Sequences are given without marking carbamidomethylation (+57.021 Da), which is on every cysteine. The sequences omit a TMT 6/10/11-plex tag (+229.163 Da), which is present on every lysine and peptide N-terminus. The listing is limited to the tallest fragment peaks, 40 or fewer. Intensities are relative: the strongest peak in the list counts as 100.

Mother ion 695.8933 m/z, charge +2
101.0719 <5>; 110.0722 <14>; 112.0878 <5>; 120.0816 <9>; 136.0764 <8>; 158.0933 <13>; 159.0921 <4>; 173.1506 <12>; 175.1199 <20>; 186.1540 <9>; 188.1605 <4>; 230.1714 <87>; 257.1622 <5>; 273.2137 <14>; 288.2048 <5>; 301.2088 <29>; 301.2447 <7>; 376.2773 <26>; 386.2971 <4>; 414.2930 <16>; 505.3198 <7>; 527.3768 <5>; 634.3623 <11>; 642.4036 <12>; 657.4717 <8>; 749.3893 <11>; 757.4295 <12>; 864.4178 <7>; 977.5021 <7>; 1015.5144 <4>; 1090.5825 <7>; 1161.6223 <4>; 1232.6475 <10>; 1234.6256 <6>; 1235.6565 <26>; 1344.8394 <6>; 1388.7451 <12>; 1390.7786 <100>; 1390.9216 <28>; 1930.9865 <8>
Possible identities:
- AIIDDQ(deam)EK	0.99
Modified residues: deamidation on Q6 | Molecular formula: C55[13C]8H105N11[15N]2O21 | Theoretical neutral mass: 1389.7757 Da | Mass error: -2.6 ppm | Share of listed intensity explained: 61% | Backbone bonds with an ion: 7 of 7 | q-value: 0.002 | Organism: Cupriavidus necator
Matched peaks:
101.0719 <5> "?"; 110.0722 <14> "?"; 112.0878 <5> "?"; 120.0816 <9> "?"; 136.0764 <8> "?"; 158.0933 <13> "?"; 159.0921 <4> "?"; 173.1506 <12> "?"; 175.1199 <20> "?"; 186.1540 <9> "?"; 188.1605 <4> "?"; 230.1714 <87> "tag ion"; 257.1622 <5> "?"; 273.2137 <14> "a1"; 288.2048 <5> "?"; 301.2088 <29> "b1"; 301.2447 <7> "?"; 376.2773 <26> "y1"; 386.2971 <4> "a2"; 414.2930 <16> "b2"; 505.3198 <7> "y2"; 527.3768 <5> "b3"; 634.3623 <11> "y3"; 642.4036 <12> "b4"; 657.4717 <8> "?"; 749.3893 <11> "y4"; 757.4295 <12> "b5"; 864.4178 <7> "y5"; 977.5021 <7> "y6"; 1015.5144 <4> "b7"; 1090.5825 <7> "y7"; 1161.6223 <4> "?"; 1232.6475 <10> "?"; 1234.6256 <6> "?"; 1235.6565 <26> "?"; 1344.8394 <6> "?"; 1388.7451 <12> "?"; 1390.7786 <100> "precursor"; 1390.9216 <28> "?"; 1930.9865 <8> "?"

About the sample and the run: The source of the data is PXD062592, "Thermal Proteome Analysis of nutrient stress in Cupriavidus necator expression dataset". Sample species: Cupriavidus necator H16. The sample: strain: H16; material: cells. The enzyme used for digestion was trypsin. Measurements were performed with Q Exactive as the instrument. The peak lists were processed by MaxQuant, which moves fragments of known charge to their 1+ m/z.